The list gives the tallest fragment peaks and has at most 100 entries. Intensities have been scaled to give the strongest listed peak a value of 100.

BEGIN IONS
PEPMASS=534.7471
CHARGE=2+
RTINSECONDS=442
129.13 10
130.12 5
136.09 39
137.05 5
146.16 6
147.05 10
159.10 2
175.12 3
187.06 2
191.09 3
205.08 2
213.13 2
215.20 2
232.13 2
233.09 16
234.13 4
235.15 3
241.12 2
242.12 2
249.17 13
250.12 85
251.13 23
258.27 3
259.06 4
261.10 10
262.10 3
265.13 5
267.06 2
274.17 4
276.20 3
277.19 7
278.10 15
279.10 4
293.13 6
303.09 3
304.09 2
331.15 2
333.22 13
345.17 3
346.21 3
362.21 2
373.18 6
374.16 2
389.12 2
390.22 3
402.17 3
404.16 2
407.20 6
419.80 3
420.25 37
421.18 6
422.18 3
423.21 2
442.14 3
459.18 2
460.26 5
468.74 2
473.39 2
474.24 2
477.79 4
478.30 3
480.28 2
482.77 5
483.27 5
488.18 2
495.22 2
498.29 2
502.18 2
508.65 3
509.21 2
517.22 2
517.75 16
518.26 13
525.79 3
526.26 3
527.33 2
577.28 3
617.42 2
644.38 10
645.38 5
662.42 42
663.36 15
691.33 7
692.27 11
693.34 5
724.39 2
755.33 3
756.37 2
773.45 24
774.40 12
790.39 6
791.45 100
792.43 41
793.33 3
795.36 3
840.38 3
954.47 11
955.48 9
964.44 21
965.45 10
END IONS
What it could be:
1. NYEEISGEK (confidence 99%)
PTMs: none
Explained intensity: 59%
Backbone bonds with an ion: 7 of 8
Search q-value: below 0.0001
Source protein: Triosephosphate isomerase (tpiA, A9A2D5)
Position in protein: 8-16
Protein's organism: Nitrosopumilus maritimus
Neutral mass: 1067.480 Da
Annotated peaks:
y1-H2O 129.13
immonium Y 136.09
y1 147.05
a2 250.12
b2-NH3 261.10
y2 276.20
b2 278.10
y3 333.22
b3-NH3 390.22
y4-H2O 402.17
b3 407.20
y4 420.25
y4 isotope 421.18
b4-H2O 518.26
y6-H2O 644.38
y6 662.42
y6 isotope 663.36
y7-H2O 773.45
y7 791.45
y7 isotope 792.43
y8 954.47

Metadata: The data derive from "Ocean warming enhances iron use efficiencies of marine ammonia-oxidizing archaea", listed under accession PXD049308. The sample was prepared from Nitrosopumilus maritimus SCM1. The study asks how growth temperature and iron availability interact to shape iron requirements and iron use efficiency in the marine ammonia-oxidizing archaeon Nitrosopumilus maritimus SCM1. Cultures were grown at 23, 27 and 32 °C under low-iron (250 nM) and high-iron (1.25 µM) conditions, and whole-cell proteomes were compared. Sample details: strain: SCM1; material: whole cells; medium: trace metal clean medium with 1 mM ammonia. The protease used was trypsin. Note that the instrument was Orbitrap Fusion. Fragments were measured at unit resolution, so match them within 0.5 m/z.